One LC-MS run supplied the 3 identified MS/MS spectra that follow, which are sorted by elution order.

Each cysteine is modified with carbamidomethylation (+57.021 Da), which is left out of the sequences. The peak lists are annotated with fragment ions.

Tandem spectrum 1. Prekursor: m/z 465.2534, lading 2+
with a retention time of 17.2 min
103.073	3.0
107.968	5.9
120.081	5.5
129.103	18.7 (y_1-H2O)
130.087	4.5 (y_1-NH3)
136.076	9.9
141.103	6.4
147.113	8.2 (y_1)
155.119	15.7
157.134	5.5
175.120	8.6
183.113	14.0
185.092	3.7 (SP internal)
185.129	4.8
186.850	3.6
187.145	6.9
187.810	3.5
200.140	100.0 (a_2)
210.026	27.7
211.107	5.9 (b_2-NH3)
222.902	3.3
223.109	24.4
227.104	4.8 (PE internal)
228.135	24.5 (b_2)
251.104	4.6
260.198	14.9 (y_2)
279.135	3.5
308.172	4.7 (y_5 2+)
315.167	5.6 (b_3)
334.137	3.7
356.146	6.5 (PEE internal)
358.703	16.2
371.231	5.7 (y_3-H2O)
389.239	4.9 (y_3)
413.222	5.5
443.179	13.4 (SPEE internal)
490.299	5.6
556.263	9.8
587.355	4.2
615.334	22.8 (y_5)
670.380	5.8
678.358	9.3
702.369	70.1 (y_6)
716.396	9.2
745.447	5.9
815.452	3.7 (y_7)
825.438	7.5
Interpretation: NISPEELK, probability 0.98
PTMs: none

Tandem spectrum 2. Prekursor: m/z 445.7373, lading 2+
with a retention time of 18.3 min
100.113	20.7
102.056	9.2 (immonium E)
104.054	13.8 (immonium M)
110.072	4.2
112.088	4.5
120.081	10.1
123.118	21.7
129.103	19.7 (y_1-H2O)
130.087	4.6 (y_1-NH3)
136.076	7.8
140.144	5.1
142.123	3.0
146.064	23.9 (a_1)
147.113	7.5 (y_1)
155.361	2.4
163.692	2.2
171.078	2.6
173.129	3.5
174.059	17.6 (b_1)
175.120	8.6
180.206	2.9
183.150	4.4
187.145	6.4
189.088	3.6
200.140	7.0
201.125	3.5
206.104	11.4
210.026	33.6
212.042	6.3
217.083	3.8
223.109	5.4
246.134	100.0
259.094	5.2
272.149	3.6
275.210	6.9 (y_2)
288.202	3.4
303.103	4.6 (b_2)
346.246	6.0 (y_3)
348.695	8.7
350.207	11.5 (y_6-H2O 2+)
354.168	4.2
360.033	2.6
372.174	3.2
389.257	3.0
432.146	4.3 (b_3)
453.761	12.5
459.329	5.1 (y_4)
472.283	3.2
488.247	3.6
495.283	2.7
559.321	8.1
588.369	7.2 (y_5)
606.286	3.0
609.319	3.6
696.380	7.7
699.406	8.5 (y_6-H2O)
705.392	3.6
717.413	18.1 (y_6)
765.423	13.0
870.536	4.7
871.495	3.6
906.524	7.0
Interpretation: [+42.0106]-MEELAKK, probability 0.95
PTMs: acetylation on the N-terminus

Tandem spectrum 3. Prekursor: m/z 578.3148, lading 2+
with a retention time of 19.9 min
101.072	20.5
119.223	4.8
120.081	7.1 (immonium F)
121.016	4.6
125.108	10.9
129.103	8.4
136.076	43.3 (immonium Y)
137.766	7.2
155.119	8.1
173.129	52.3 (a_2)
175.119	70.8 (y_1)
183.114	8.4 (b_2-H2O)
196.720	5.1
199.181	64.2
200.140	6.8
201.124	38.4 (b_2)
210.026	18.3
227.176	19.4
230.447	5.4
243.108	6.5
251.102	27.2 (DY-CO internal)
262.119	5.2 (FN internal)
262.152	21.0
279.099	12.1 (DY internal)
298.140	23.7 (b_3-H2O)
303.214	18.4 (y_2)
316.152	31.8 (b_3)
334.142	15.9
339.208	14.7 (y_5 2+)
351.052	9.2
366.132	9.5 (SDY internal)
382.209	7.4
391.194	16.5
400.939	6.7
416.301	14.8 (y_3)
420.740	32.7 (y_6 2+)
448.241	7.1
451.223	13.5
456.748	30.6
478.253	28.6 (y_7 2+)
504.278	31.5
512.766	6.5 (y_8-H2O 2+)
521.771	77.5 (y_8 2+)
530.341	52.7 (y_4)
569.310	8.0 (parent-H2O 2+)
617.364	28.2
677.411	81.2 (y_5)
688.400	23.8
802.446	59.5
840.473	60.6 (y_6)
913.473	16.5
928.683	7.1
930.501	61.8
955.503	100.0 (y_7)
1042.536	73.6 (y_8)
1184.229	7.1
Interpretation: LSDYFNIKR, probability 0.99
PTMs: none

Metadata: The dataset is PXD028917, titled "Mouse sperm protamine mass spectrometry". This sample is of Mus musculus origin. The study looks for post-translational modifications on mouse protamine 1 to begin to understand the role of conserved non-arginine residues in sperm DNA compaction. Acid-extracted sperm protein was gel-separated, and the protamine band was digested with three different proteases, each analysed separately by LC-MS/MS. Sample details: material: sperm; extract: acid-extracted protein, gel band of protamine 1 and 2. Cleavage enzyme: trypsin. These spectra were measured on Q Exactive.